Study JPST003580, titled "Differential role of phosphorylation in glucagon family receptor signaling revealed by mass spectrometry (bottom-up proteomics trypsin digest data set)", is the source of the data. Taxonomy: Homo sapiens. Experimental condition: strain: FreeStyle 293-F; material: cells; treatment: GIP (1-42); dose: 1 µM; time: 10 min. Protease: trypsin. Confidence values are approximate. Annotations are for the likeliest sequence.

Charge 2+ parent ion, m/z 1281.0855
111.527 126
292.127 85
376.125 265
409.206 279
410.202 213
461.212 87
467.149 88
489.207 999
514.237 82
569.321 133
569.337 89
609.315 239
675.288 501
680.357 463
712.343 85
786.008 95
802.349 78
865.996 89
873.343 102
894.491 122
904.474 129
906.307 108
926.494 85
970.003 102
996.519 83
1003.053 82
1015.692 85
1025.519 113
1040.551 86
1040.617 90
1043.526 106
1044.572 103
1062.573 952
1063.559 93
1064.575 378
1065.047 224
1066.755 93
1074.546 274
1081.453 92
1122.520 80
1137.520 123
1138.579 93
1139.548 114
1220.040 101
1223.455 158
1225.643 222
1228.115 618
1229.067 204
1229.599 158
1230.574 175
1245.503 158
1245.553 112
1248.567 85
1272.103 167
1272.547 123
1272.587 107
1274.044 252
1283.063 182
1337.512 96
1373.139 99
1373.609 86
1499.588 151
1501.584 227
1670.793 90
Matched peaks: 409.206 y3+, 609.315 y5+, 680.357 y6+, 894.491 y8+, 1062.573 y10+, 1225.643 y11+, 1670.793 y15+, 376.125 b3+, 489.207 b4+, 675.288 b5+, 1223.455 b10+, 1499.588 b12+, 1044.572 y10-H2O+, 873.343 b7-H2O+, 461.212 a4+, 1272.587 precursor-NH3++
Best candidate: (cam)-C(cam)SAIWSEDGC(cam)IYPATIASIDFK
Assignment confidence: 0.75